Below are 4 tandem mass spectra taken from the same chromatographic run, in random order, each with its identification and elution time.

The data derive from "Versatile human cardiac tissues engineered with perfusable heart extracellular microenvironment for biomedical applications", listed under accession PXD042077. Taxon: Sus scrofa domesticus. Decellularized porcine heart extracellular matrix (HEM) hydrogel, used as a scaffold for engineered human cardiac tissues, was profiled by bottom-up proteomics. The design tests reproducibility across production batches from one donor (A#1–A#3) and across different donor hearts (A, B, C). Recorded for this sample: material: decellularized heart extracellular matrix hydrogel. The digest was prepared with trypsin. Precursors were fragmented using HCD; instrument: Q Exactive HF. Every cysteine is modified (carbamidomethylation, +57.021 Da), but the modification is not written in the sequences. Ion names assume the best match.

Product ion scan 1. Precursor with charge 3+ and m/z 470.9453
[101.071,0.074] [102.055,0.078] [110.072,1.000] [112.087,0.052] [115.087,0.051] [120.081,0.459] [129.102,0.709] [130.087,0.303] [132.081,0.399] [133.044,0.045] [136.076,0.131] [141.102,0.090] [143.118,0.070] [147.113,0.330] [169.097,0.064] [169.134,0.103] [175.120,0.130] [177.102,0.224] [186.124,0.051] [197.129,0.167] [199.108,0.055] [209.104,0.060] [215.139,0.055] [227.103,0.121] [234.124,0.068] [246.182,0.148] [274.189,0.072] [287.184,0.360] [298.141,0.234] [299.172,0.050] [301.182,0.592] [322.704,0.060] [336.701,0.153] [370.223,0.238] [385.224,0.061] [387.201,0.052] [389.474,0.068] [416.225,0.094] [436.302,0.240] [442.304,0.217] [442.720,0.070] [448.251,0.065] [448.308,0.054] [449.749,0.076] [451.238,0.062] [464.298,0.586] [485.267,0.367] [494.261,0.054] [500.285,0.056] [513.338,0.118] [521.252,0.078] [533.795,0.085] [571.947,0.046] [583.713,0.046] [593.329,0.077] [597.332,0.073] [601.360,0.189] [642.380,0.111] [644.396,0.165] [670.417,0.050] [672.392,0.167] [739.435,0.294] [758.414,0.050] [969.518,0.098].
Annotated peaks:
102.055  immonium E
110.072  immonium H
112.087  immonium R-NH3
129.102  y1-H2O
130.087  y1-NH3
141.102  AP-CO internal
147.113  y1
169.097  AP internal
169.134  PV-CO internal
197.129  PV internal
199.108  PE-CO internal
209.104  HA internal
227.103  PE internal
246.182  y2
298.141  APE internal
301.182  b5^2+
336.701  b6^2+
370.223  y7^2+
385.224  b7^2+
436.302  a4
442.304  y4
449.749  b8^2+
464.298  b4
485.267  b9^2+
494.261  PEAPV internal
513.338  y5
533.795  b10^2+
593.329  PEAPVV internal
601.360  b5
642.380  y6
644.396  a6
672.392  b6
739.435  y7
969.518  b9
Match: RPPLHAPEAPVVK
Confidence in the match: almost certain
RT: 28.1 min

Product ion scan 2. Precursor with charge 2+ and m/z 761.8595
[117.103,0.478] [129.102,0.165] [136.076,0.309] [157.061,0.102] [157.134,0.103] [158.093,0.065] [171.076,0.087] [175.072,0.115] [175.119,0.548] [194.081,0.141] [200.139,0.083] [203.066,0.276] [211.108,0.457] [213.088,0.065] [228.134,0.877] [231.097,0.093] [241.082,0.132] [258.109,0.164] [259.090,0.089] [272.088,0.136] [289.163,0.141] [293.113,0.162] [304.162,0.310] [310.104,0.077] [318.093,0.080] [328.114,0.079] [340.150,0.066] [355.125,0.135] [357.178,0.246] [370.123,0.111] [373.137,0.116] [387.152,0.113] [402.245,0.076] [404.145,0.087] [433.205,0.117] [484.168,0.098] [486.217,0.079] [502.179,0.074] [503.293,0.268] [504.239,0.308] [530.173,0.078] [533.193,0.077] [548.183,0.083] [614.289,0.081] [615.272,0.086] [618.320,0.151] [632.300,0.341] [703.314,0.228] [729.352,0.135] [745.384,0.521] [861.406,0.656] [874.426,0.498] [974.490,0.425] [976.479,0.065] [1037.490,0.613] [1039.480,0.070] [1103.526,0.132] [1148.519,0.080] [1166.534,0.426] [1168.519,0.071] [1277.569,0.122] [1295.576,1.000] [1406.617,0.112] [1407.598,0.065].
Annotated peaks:
136.076  immonium Y
158.093  y1-NH3
175.119  y1
200.139  a2
211.108  b2-NH3
228.134  b2
231.097  EE-CO internal
241.082  EE-H2O internal
258.109  QE internal
259.090  EE internal
293.113  EY internal
304.162  y2
340.150  b3-NH3
357.178  b3
387.152  QEE internal
433.205  y3
486.217  b4
504.239  y4
614.289  y5-H2O
615.272  y5-NH3
632.300  y5
703.314  y11-H2O^2+
745.384  y6
874.426  y7
1037.490  y8
1148.519  y9-H2O
1166.534  y9
1277.569  y10-H2O
1295.576  y10
1406.617  y11-NH3
Match: VQEEYELQAEER
Confidence in the match: almost certain
RT: 32.1 min

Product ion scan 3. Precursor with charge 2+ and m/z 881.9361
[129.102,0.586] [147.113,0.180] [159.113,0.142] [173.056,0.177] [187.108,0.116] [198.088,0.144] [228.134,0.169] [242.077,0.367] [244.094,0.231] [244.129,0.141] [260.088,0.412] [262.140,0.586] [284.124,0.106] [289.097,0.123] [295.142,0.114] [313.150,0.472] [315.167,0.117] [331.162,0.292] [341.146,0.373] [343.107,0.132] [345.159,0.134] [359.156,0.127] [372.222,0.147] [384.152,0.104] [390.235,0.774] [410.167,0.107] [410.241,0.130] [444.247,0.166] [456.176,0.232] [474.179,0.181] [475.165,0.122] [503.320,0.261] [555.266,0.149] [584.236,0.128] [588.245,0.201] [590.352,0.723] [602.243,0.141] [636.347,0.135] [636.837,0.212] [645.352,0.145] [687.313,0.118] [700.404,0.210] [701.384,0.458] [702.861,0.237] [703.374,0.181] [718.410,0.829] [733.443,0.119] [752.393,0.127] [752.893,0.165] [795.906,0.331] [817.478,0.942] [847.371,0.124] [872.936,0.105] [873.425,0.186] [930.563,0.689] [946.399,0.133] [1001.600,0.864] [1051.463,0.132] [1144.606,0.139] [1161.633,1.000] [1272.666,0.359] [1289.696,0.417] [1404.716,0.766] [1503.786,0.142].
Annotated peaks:
129.102  y1-H2O
147.113  y1
159.113  SV-CO internal
173.056  b2
187.108  SV internal
228.134  VQ internal
242.077  b3-H2O
244.094  DQ internal
244.129  y2-H2O
260.088  b3
262.140  y2
289.097  QC internal
315.167  VQS internal
331.162  a4
341.146  b4-H2O
345.159  CAL internal
359.156  b4
372.222  y3-H2O
390.235  y3
444.247  SIKD internal
456.176  b5-H2O
474.179  b5
503.320  y4
584.236  b6-H2O
590.352  y5
602.243  b6
636.347  y11-H2O^2+
636.837  y11-NH3^2+
645.352  y11^2+
700.404  y6-H2O
701.384  y6-NH3
702.861  y12^2+
718.410  y6
752.393  y13^2+
752.893  y13^2+ isotope
795.906  y14^2+
817.478  y7
872.936  precursor-H2O^2+
873.425  precursor-NH3^2+
930.563  y8
946.399  b9
1001.600  y9
1144.606  y10-NH3
1161.633  y10
1272.666  y11-NH3
1289.696  y11
1404.716  y12
1503.786  y13
Match: GDSVDQCALVQSIKDK
Confidence in the match: almost certain
RT: 34.5 min

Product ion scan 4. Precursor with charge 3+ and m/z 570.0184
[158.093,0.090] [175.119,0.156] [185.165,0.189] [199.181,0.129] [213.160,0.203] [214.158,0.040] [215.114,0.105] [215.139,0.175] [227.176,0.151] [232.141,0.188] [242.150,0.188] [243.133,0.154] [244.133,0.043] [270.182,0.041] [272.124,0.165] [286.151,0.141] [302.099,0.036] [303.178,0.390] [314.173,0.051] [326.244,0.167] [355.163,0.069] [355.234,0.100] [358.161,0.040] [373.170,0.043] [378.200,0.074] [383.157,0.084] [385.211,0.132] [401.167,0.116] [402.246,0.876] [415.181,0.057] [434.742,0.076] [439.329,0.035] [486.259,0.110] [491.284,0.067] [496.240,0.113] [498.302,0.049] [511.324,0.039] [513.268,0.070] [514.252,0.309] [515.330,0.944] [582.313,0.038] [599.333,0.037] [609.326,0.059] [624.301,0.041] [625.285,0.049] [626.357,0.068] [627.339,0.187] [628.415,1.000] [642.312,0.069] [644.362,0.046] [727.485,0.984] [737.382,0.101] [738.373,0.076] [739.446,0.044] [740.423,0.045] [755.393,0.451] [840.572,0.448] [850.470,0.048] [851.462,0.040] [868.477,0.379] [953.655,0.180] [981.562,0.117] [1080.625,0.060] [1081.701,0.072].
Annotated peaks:
158.093  y1-NH3
175.119  y1
185.165  VL-CO internal
199.181  IL-CO internal
213.160  VL internal
215.114  y2-NH3
215.139  a2
227.176  IL internal
232.141  y2
242.150  LQ internal
243.133  b2
270.182  GVL internal
272.124  DGV internal
286.151  y3-NH3
302.099  EDG internal
303.178  y3
326.244  ILV internal
355.234  LQI internal
358.161  b3
385.211  DGVL internal
401.167  EDGV internal
402.246  y4
415.181  b4
439.329  ILVL internal
486.259  a5
496.240  b5-H2O
498.302  y5-NH3
514.252  b5
515.330  y5
609.326  b6-H2O
627.339  b6
628.415  y6
727.485  y7
737.382  b7-H2O
738.373  b7-NH3
755.393  b7
840.572  y8
850.470  b8-H2O
868.477  b8
953.655  y9
981.562  b9
1080.625  b10
1081.701  y10
Match: IEDGVLQILVLLVAGR
Confidence in the match: almost certain
RT: 57.0 min